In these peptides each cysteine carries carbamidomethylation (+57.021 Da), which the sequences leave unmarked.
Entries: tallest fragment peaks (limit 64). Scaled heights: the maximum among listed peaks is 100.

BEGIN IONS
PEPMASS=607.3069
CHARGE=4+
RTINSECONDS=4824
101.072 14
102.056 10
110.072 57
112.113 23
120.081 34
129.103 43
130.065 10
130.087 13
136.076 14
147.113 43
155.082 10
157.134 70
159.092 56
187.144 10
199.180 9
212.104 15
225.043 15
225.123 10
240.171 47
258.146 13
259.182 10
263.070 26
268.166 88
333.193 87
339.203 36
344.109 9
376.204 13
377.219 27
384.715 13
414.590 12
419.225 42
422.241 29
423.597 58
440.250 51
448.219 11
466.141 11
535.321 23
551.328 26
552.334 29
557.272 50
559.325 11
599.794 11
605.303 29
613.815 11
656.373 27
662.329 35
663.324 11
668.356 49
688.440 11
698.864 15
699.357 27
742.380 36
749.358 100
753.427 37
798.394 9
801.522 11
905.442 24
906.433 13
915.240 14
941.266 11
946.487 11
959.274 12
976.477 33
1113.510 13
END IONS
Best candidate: (+26.02)-LQATLDM(+15.99)QSGIIHAAEEKDWK
Estimated probability: 90%
Other possibilities: none found
Modifications: an acetaldehyde adduct on the N-terminus and oxidation on M7
Precursor error: +1.5 ppm
Explained intensity: 53%
Order not fixed by the main ion series: L1-Q2, L5-D6, M7-Q8, G10-I11, A15-K18
Peak identities: b2 = 268.166; y2 = 333.193; immonium H = 110.072; immonium W = 159.092; b4 = 440.250; y9^2 = 557.272; b6 = 668.356; a2 = 240.171; y1 = 147.113; y1-H2O = 129.103; y13^2 = 742.380; b3 = 339.203; y8 = 976.477; b4-H2O = 422.241; y10-NH3^2 = 605.303; internal DM(+15.99) = 263.070; y7 = 905.442; b5-H2O = 535.321; a1 = 112.113; y12^2 = 698.864; immonium Q = 101.072; y1-NH3 = 130.087; internal EK = 258.146; y3 = 448.219; y10^2 = 613.815; immonium E = 102.056

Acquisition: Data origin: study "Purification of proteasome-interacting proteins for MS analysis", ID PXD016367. This one is from Homo sapiens. The study screens for proteins that interact with the proteasome in human HCT116 cells. Cells with an endogenous PSMD6-EGFP-3xFLAG knock-in and untagged wild-type cells were formaldehyde cross-linked, and proteasome complexes were affinity-purified with anti-FLAG beads for LC-MS/MS, with wild type as the background control. Formaldehyde cross-linking, lysis with bortezomib, anti-FLAG agarose pull-down, 3xFLAG peptide elution, decrosslinking in LDS buffer, short SDS-PAGE, in-gel trypsin digestion, LC-MS/MS on Q Exactive. Experimental condition: strain: HCT116; material: cells; genotype: PSMD6-EGFP-3xFLAG knock-in (homozygous); treatment: formaldehyde cross-linking 0.2%; extract: anti-FLAG pull-down, FLAG peptide elution. The digestion used trypsin. The mass spectrometer used was Q Exactive, with HCD as the fragmentation method.